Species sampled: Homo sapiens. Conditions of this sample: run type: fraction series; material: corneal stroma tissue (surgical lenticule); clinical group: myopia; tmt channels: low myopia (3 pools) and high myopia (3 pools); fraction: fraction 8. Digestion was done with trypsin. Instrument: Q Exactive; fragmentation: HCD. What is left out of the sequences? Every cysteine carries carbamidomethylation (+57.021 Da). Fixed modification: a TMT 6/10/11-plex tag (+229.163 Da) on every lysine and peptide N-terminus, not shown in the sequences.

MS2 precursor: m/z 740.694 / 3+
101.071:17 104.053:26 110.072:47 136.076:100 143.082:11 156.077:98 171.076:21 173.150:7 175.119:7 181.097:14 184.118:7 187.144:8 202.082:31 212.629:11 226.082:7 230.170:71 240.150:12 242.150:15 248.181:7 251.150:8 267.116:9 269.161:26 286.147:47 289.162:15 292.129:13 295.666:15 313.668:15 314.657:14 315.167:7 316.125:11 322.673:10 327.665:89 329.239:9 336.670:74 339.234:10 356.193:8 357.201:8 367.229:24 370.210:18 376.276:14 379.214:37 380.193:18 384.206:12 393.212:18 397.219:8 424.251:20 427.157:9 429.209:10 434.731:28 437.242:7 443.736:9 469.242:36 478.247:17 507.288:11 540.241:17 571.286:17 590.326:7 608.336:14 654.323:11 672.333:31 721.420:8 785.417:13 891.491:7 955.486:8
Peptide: HGM[+15.9949]TLTSMYQNSNIQIH
Confidence in the match: 0.99
Runners-up: nothing close
Formula: C91[13C]4H151N26[15N]O30S2 | Monoisotopic mass: 2219.0666 Da | Share of listed intensity explained: 74% | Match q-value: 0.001 | From protein: Transforming growth factor-beta-induced protein ig-h3 (TGFBI, Q15582) | Taxon: Homo sapiens | Measured neutral mass: 2219.060 Da | Peptide ends: one end was not made by the enzyme
Peak assignments: 156.077 (y1) | 269.161 (y2) | 397.219 (y3) | 356.193 (y6^2+) | 367.229 (b1) | 184.118 (b1^2+) | 424.251 (b2) | 212.629 (b2^2+) | 571.286 (b3) | 286.147 (b3^2+) | 672.333 (b4) | 336.670 (b4^2+) | 785.417 (b5) | 393.212 (b5^2+) | 443.736 (b6^2+) | 251.150 (y2-H2O) | 380.193 (y3-NH3) | 507.288 (b3-CH4SO) | 608.336 (b4-CH4SO) | 654.323 (b4-H2O) | 327.665 (b4-H2O^2+) | 721.420 (b5-CH4SO) | 384.206 (b5-H2O^2+) | 434.731 (b6-H2O^2+) | 955.486 (b7-H2O) | 478.247 (b7-H2O^2+) | 339.234 (a1) | 202.082 (internal NS) | 242.150 (internal IQ) | 292.129 (internal YQ) | 315.167 (internal SNI) | 316.125 (internal NSN) | 429.209 (internal NSNI) | 101.071 (imm(Q)) | 104.053 (imm(M)) | 110.072 (imm(H)) | 136.076 (imm(Y)) | 230.170 (tag ion)